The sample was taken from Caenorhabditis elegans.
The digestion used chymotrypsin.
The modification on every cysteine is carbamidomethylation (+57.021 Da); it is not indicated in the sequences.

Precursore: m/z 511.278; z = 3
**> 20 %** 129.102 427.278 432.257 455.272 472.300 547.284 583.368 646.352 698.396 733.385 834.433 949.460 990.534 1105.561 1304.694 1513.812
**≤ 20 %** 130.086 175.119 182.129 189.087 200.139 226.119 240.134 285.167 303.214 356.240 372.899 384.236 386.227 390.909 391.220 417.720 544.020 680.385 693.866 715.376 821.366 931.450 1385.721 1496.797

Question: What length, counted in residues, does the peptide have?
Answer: Peptide length = 13 residues.

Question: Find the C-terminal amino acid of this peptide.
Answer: Lysine, K.

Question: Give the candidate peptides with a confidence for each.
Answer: RQVAKDTSVDREK, almost certain

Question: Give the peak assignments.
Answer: 129.102 is y1-18 | 130.086 is y1-17 | 189.087 is int TS | 200.139 is int AK | 285.167 is b2 | 356.240 is a3 | 384.236 is b3 | 391.220 is b7-18^2 | 417.720 is y7^2 | 427.278 is a4 | 432.257 is y3 | 455.272 is b4 | 547.284 is y4 | 583.368 is b5 | 646.352 is y5 | 680.385 is b6-18 | 698.396 is b6 | 715.376 is y6-18 | 733.385 is y6 | 834.433 is y7 | 931.450 is y8-18 | 949.460 is y8 | 1385.721 is b12

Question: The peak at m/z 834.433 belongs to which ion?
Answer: m/z 834.433 is identified as y7, representing the last 7 residues (TSVDREK), charge 1+.